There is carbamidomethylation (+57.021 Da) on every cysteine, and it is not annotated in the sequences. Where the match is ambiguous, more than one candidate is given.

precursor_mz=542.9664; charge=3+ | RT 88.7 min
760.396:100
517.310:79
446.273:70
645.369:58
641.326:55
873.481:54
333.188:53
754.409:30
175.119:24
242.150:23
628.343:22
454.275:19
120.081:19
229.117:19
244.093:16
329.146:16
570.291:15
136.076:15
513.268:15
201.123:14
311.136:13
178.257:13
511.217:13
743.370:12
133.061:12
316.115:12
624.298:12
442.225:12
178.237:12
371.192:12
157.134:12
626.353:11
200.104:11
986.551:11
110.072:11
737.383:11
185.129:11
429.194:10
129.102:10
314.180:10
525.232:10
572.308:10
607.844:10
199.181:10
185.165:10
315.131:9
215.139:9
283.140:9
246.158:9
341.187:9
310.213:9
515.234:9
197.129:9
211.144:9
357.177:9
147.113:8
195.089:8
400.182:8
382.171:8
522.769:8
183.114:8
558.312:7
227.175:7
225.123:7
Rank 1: LQEAQALLDQAISAR
Conf.: firm
Modified residues: none
Formula: C69H119N21O24
Monoisotopic mass: 1625.8737 Da
Share of listed intensity explained: 71%
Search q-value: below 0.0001
Precursor neutral mass: 1625.877 Da
What each peak is: 175.119 [y1]; 246.158 [y2]; 333.188 [y3]; 446.273 [y4]; 517.310 [y5]; 645.369 [y6]; 760.396 [y7]; 873.481 [y8]; 242.150 [b2]; 371.192 [b3]; 570.291 [b5]; 641.326 [b6]; 754.409 [b7]; 628.343 [y6-NH3]; 314.180 [y6-H2O^2]; 743.370 [y7-NH3]; 225.123 [b2-NH3]; 624.298 [b6-NH3]; 737.383 [b7-NH3]; 157.134 [internal AL-CO]; 183.114 [internal IS-H2O]; 185.129 [internal AL]; 199.181 [internal LL-CO]; 200.104 [internal AQ]; 201.123 [internal IS]; 227.175 [internal LL]; 229.117 [internal LD]; 244.093 [internal DQ]; 311.136 [internal QEA-H2O]; 315.131 [internal DQA]; 329.146 [internal QEA]; 357.177 [internal LDQ]; 400.182 [internal EAQA]

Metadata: Sampled organism(s): Moorella thermoacetica ATCC 39073. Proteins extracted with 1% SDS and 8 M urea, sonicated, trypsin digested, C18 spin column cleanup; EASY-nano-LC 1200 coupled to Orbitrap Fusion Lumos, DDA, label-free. Sample details: strain: ATCC 39073. The sample was digested using trypsin. Instrument used: Orbitrap Fusion Lumos. Fragmentation used: HCD.